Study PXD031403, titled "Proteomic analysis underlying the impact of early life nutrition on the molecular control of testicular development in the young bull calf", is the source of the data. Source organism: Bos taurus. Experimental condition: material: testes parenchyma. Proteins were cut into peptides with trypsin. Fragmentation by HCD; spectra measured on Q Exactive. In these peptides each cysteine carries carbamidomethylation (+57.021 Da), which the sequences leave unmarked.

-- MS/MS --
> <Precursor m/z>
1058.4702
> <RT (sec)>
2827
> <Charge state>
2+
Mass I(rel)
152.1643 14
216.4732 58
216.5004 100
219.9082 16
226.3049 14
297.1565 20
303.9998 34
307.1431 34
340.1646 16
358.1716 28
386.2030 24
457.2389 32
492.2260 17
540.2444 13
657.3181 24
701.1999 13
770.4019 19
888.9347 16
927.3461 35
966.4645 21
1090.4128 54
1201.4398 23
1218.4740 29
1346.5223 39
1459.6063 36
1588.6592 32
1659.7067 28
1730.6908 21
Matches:
1) VSQAAAELQQYCM(ox)QNACK | 99%
PTMs: oxidation on M13
Formula: C85H138N26O31S3
Calculated monoisotopic mass: 2114.9183 Da
Share of listed intensity explained: 58%
Protein: Guanine nucleotide-binding protein subunit gamma (GNG10, Q3SZ98)
Position in protein: 28-45
Observed mass: 2114.926 Da
Residues the ladder does not order: V1-A4, C12-Q14, N15-A16, C17-K18
Marked peaks: b3-H2O 297.1565, y2 307.1431, internal SQAA 358.1716, b4 386.2030, b5 457.2389, y4 492.2260, b7 657.3181, b8 770.4019, y7 927.3461, y8 1090.4128, y9-NH3 1201.4398, y9 1218.4740, y10 1346.5223, y11 1459.6063, y12 1588.6592, y13 1659.7067